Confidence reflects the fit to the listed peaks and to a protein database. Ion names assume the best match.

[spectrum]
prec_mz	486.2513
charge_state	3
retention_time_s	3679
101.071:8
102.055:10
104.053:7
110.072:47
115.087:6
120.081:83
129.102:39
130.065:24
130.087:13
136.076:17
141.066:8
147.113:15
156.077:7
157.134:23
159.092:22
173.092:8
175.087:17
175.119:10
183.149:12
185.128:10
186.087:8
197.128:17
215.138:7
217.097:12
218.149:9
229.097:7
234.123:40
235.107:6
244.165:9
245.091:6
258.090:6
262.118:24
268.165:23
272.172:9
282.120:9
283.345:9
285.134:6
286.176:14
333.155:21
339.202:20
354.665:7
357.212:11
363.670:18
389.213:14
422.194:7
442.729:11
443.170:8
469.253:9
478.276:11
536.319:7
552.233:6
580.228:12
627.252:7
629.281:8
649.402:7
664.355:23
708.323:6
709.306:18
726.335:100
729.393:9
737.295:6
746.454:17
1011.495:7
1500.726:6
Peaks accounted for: 147.11 -> y1, 469.25 -> y4, 629.28 -> y5, 726.34 -> y6, 363.67 -> y6++, 1011.50 -> y9, 262.12 -> b2, 333.16 -> b3, 129.10 -> y1-H2O, 130.09 -> y1-NH3, 709.31 -> y6-NH3, 245.09 -> b2-NH3, 234.12 -> a2, 157.13 -> AL-CO internal, 173.09 -> TA internal, 185.13 -> AL internal, 186.09 -> AN internal, 197.13 -> LT-H2O internal, 215.14 -> LT internal, 258.09 -> PC[+57.0215] internal, 268.17 -> ALT-H2O internal, 286.18 -> ALT internal, 357.21 -> ALTA internal, 443.17 -> PC[+57.0215]AN internal, 580.23 -> PC[+57.0215]ANH internal, 110.07 -> imm(H), 120.08 -> imm(F)
Candidate sequences:
1. NFALTAIPC[+57.0215]ANHK (prob. 99%)
Modified residues: carbamidomethylation on C9 | Molecular formula: C64H101N19O18S | Theoretical neutral mass: 1455.7293 Da | Mass error: +1.9 ppm | Intensity explained: 60% | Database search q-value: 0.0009 | Protein: acetyl-CoA carboxylase (acaca, A0A8C4HG19) | Location: 1463-1475 | Organism: Dicentrarchus labrax | Order not shown by the fragments: N1-F2, T5-I7, A10-H12

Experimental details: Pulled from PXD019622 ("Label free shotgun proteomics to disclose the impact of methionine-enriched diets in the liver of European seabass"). Species sampled: Dicentrarchus labrax. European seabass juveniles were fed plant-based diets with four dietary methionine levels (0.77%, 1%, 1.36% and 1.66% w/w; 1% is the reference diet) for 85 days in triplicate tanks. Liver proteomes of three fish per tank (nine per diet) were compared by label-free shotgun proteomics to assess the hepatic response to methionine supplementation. The sample: material: liver; time: 85 days of feeding. enzyme=trypsin. Tandem mass spectra were obtained on Q Exactive.